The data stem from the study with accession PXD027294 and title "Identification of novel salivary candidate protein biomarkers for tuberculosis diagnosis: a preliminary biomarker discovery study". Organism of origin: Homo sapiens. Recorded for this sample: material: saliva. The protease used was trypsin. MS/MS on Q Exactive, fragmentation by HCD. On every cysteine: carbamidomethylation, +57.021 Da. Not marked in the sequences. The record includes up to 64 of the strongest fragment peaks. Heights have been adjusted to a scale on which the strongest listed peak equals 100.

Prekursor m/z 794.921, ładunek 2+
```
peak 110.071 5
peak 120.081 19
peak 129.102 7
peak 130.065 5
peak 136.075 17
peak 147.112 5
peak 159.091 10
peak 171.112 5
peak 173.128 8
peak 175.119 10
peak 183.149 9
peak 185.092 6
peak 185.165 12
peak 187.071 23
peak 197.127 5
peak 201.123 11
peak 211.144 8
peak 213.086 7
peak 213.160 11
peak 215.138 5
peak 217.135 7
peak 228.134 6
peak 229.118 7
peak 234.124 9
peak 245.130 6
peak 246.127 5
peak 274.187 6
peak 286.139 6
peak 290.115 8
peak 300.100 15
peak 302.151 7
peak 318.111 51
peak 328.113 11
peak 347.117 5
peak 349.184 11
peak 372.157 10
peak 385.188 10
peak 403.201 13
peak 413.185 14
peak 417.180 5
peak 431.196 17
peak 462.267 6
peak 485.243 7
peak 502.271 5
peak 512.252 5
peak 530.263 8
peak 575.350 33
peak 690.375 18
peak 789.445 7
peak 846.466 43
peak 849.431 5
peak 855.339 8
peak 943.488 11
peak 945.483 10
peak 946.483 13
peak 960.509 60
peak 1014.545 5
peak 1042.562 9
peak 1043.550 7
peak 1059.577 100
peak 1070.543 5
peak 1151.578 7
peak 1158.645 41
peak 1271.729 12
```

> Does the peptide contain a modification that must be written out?
No, none to report.

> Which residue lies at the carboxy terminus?
Arginine, written R.

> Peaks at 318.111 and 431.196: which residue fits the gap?
A gap of 113.085 fits leucine or isoleucine (L/I), residue mass 113.084.

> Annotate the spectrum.
- y(1) +R, 175.119
- y(3) +SS, 349.184
- y(4) +L, 462.267
- y(5) +L, 575.350
- y(6) +D, 690.375
- y(7) +V, 789.445
- y(8) +G, 846.466
- y(9) +N, 960.509
- y(10) +V, 1059.577
- y(11) +V, 1158.645
- y(12) +L, 1271.729
- b(2) +EG, 187.071
- b(3) +M, 318.111
- b(4) +L, 431.196
- b(5) +V, 530.263
- y(9)-NH3, 943.488
- b(3)-H2O, 300.100
- b(4)-H2O, 413.185
- b(5)-H2O, 512.252
- a(3), 290.115
- a(4), 403.201
- a(5), 502.271
- int(LS-CO), 173.128
- int(LV-CO), 185.165
- int(LS), 201.123
- int(LV), 213.160
- int(ML-CO), 217.135
- int(DL), 229.118
- int(ML), 245.130
- int(GML), 302.151

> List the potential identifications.
EGMLVVNGVDLLSSR
Est. probability: 0.99
Runners-up: none found

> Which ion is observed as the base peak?
The ion observed at m/z 1059.577 is y(10). It represents the last 10 residues (VNGVDLLSSR), charge 1+.